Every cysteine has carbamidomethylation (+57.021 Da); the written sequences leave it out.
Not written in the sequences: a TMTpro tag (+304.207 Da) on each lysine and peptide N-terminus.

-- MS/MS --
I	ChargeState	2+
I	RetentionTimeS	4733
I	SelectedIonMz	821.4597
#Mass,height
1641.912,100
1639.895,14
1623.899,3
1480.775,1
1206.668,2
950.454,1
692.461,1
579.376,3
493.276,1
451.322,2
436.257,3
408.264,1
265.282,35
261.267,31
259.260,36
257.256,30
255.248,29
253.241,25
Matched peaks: 451.322 [y1 +K], 579.376 [y2 +Q], 692.461 [y3 +L], 1206.668 [y9], 436.257 [b1 +M], 493.276 [b2 +G], 950.454 [b7], 408.264 [a1], 1641.912 [precursor]
Best match: MGPGSSELQK
Confidence: 0.90
Formula: C58[13C]14H122N14[15N]4O22S
Share of listed intensity explained: 36%
Measured neutral mass: 1640.905 Da
Order taken from the database: P3-E7

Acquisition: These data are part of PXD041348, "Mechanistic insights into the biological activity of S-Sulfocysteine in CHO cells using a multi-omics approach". The biological source of the sample is Cricetulus griseus. Sample conditions: run type: fraction series; strain: CHO-K1 GS; material: cells; extract: tryptic peptides, high pH reversed-phase fraction; fraction: fraction 3. Protease used: trypsin. The mass spectrometer used for acquisition was timsTOF Pro.